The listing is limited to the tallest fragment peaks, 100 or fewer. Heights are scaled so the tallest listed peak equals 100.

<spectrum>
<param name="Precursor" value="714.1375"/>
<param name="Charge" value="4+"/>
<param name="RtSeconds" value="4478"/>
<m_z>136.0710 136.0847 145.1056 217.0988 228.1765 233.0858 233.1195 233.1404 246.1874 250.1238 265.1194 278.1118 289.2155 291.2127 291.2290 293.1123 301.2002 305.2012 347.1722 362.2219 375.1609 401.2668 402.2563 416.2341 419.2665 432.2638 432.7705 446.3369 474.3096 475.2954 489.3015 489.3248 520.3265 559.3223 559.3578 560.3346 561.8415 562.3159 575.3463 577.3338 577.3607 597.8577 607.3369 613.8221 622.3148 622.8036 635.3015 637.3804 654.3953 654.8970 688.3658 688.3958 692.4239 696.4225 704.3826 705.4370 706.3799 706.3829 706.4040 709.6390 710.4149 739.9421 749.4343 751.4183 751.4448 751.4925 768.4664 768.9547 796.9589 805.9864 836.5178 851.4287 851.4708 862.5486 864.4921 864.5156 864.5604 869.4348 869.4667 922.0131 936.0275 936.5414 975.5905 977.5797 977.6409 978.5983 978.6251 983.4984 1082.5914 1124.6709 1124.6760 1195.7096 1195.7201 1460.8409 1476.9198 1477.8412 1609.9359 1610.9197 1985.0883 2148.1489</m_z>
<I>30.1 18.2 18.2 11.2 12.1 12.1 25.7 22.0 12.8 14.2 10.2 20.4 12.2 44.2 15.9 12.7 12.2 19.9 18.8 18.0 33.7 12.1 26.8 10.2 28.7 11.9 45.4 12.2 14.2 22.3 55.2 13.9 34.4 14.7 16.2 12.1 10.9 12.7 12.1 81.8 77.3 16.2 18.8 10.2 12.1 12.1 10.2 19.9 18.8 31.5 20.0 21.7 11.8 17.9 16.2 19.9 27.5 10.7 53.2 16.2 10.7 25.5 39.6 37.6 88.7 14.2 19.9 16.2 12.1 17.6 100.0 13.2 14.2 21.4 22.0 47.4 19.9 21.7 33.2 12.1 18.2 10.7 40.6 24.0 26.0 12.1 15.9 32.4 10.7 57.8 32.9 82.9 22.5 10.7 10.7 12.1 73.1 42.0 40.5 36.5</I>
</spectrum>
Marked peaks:
| m/z | ion |
|---|---|
| 291.2127 | y1 |
| 401.2668 | y2-18 |
| 419.2665 | y2 |
| 432.7705 | b5^2+ |
| 446.3369 | a2 |
| 489.3015 | b6^2+ |
| 520.3265 | y3 |
| 559.3223 | y4-18 |
| 577.3338 | y4 |
| 622.3148 | y9^2+ |
| 637.3804 | b3 |
| 654.8970 | b9^2+ |
| 688.3658 | y5-18 |
| 696.4225 | b10-18^2+ |
| 705.4370 | b10^2+ |
| 706.3829 | y5 |
| 709.6390 | prec-18^4+ |
| 739.9421 | b11-18^2+ |
| 751.4448 | b4 |
| 796.9589 | b13-18^2+ |
| 851.4287 | y6-18 |
| 864.5156 | b5 |
| 869.4348 | y6 |
| 936.0275 | b15^2+ |
| 983.4984 | y7 |
| 1124.6709 | b7 |
| 1195.7096 | b8 |
| 1610.9197 | b13 |
| 1985.0883 | b16 |
| 2148.1489 | b17 |
Candidate: (itraq4)-GK(itraq4)YNLLFALTSGGPYNYEGTQK(itraq4)
Match probability: 0.99
PTMs: an iTRAQ 4-plex tag on the N-terminus, an iTRAQ 4-plex tag on K2 and an iTRAQ 4-plex tag on K22; Chemical formula: C123[13C]9H201N30[15N]3O37; Monoisotopic mass: 2852.5074 Da; Share of listed intensity explained: 40%; Residues whose order the peaks leave open: G1-Y3, S11-G13, P14-Y15

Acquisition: The sample originates from Arabidopsis thaliana. The study searched for proteins downstream of the ubiquitin-conjugating enzyme PHO2 in Arabidopsis roots. It used iTRAQ-labelled quantitative membrane proteomics, comparing wild type and the pho2 mutant under two phosphate growth conditions, with SCX-fractionated replicate sets. Recorded for this sample: material: root; fraction: SCX fraction 48. Proteins were digested with trypsin. Tandem mass spectra were obtained on TripleTOF 5600.